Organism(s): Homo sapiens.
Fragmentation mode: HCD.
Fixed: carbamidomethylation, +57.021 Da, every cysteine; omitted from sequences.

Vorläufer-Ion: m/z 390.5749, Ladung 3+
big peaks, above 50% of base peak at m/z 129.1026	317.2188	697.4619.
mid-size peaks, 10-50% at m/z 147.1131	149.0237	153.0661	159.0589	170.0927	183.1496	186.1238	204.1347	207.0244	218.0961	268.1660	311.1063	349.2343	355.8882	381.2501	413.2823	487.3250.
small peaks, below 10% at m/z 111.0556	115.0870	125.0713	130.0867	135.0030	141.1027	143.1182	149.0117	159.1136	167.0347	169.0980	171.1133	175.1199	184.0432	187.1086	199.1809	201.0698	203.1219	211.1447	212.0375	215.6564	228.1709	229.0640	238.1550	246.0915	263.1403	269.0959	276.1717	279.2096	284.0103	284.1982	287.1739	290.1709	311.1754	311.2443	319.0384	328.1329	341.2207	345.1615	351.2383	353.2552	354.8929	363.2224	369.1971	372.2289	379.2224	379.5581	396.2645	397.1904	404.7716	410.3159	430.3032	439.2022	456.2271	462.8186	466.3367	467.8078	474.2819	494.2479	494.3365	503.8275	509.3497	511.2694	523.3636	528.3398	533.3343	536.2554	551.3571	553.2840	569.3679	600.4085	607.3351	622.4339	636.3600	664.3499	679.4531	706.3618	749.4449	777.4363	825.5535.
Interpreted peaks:
m/z 147.1131: y1
m/z 204.1347: y2
m/z 317.2188: y3
m/z 159.1136: y3 2+
m/z 430.3032: y4
m/z 215.6564: y4 2+
m/z 487.3250: y5
m/z 600.4085: y6
m/z 697.4619: y7
m/z 349.2343: y7 2+
m/z 825.5535: y8
m/z 413.2823: y8 2+
m/z 462.8186: y9 2+
m/z 528.3398: y10 2+
m/z 246.0915: b2
m/z 345.1615: b3
m/z 129.1026: y1-H2O
m/z 130.0867: y1-NH3
m/z 186.1238: y2-H2O
m/z 187.1086: y2-NH3
m/z 404.7716: y8-NH3 2+
m/z 229.0640: b2-NH3
m/z 328.1329: b3-NH3
m/z 456.2271: b4-NH3
m/z 553.2840: b5-NH3
m/z 218.0961: a2
m/z 143.1182: int(LG-CO)
m/z 171.1133: int(LG)
m/z 183.1496: int(PL-CO)
m/z 211.1447: int(PL)
m/z 228.1709: int(VK)
m/z 268.1660: int(PLG)
m/z 284.1982: int(LGL)
m/z 341.2207: int(GLLG)
m/z 381.2501: int(PLGL)
m/z 396.2645: int(KPLG)
m/z 494.3365: int(PLGLL)
m/z 551.3571: int(PLGLLG)
Top candidate: NMVKPLGLLGK
Confidence: 0.99
Mods: none | Calculated mass: 1168.7002 Da | Error: +2.3 ppm | Share of listed intensity explained: 65% | Observed mass: 1168.703 Da | Residues whose order the peaks leave open: none